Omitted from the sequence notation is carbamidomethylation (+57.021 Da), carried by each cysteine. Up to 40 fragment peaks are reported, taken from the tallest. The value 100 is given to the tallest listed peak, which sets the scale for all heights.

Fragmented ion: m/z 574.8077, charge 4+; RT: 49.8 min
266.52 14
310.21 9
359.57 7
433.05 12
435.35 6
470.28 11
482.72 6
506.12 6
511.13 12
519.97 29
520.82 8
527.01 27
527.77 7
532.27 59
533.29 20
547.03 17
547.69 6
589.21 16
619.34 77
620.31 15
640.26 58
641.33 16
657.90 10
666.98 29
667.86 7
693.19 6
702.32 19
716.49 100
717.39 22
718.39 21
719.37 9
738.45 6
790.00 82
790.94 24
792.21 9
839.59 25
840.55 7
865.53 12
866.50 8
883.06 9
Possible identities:
#1 TTPKPDPHANSSVVFVSPIFR: fairly confident, 90%
Formula: C105H162N28O30 | Error: +0.2 ppm | Observed mass: 2295.202 Da
Peak identities: 435.35 [y3], 532.27 [y4], 619.34 [y5], 310.21 [y5^2], 718.39 [y6], 865.53 [y7], 482.72 [y8^2], 640.26 [b6], 666.98 [b13^2], 716.49 [b14^2], 790.00 [b15^2], 527.01 [b15^3], 839.59 [b16^2], 883.06 [b17^2], 589.21 [b17^3], 657.90 [b13-H2O^2], 533.29 [y4 M+1], 620.31 [y5 M+1], 641.33 [b6 M+1], 866.50 [y7 M+1]

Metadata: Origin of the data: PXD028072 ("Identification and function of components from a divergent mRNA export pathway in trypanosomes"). Material from Trypanosoma cruzi Dm28c was analysed. The digestion used trypsin. MS/MS acquired on LTQ Orbitrap XL ETD. Fragments were measured at unit resolution, so match them within 0.5 m/z.